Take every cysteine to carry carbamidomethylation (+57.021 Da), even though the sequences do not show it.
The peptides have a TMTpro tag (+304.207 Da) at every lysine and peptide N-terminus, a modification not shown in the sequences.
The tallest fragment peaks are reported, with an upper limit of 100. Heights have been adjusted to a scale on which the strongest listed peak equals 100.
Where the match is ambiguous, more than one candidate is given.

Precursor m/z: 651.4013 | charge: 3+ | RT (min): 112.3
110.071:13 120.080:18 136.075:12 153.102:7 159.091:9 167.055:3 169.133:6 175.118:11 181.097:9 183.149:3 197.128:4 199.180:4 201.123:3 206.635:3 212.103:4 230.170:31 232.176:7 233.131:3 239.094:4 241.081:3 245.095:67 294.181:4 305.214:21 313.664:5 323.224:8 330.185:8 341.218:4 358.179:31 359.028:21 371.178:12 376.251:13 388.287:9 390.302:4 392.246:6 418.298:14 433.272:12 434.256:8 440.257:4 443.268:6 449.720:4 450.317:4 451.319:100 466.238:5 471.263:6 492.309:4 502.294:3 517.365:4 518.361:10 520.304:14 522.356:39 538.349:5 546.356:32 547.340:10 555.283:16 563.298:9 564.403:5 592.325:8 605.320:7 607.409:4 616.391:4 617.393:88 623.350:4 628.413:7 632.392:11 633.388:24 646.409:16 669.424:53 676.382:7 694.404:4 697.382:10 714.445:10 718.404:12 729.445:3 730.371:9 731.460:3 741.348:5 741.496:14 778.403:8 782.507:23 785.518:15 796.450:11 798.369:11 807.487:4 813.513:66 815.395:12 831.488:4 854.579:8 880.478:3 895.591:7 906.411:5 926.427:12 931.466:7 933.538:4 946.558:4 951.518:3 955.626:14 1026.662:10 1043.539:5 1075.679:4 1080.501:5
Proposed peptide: AGLAPVPM[+15.9949]IIFAK (prob. 99%)
Modifications: oxidation on M8 | Elemental formula: C80[13C]14H156N16[15N]4O21S | Monoisotopic mass: 1951.1826 Da | Error: -0.3 ppm | Cleavages seen: 11 of 12 | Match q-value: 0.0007 | Measured neutral mass: 1951.182 Da | Stretches of unproven order: P7-M8
Explained peaks: 120.08 = F immonium, 294.18 = internal PVP, 305.21 = tag ion, 358.18 = internal PM[+15.9949]I, 376.25 = b1, 433.27 = b2, 451.32 = y1, 471.26 = internal PM[+15.9949]II, 518.36 = a3, 522.36 = y2, 546.36 = b3, 617.39 = b4, 669.42 = y3, 714.45 = b5, 782.51 = y4, 785.52 = a6, 813.51 = b6, 895.59 = y5, 1075.68 = y7-64

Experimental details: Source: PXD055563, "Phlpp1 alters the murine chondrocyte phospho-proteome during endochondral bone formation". Sampled organism(s): Mus musculus. Experimental condition: material: chondrocytes; extract: total protein (unenriched); fraction: 11. The enzyme used for digestion was trypsin. Note that the instrument was Orbitrap Fusion Lumos.